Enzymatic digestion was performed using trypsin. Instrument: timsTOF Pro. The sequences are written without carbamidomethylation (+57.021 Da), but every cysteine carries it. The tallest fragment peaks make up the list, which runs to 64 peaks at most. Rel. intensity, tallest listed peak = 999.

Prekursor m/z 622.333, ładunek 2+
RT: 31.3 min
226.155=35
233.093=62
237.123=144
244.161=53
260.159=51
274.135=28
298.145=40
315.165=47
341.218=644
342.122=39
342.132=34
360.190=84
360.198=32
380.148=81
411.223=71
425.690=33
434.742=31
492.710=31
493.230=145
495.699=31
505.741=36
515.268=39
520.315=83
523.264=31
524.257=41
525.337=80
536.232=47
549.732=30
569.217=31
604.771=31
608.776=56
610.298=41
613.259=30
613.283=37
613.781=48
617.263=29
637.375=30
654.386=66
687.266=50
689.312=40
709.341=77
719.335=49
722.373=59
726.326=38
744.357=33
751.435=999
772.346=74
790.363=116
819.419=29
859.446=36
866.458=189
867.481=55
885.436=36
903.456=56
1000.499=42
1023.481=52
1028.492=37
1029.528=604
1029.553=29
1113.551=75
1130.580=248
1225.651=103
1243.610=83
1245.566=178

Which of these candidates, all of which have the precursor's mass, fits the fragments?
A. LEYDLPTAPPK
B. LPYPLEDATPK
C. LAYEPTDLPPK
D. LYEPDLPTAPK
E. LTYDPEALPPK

The answer is E. How many b and y ions does each candidate match? 5 for A, 3 for B, 6 for C, 3 for D and 14 for E.

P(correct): 99%
Ions assigned: [(226.155, "y2-H2O"), (244.161, "y2"), (341.218, "y3"), (342.132, "DPE internal"), (360.190, "b3-H2O"), (380.148, "TYD internal"), (411.223, "PEAL internal"), (493.230, "b4"), (515.268, "y9^2+"), (525.337, "y5"), (654.386, "y6"), (719.335, "b6"), (751.435, "y7"), (772.346, "b7-H2O"), (790.363, "b7"), (866.458, "y8"), (885.436, "b8-H2O"), (903.456, "b8"), (1000.499, "b9"), (1029.528, "y9"), (1113.551, "y10-NH3"), (1130.580, "y10")]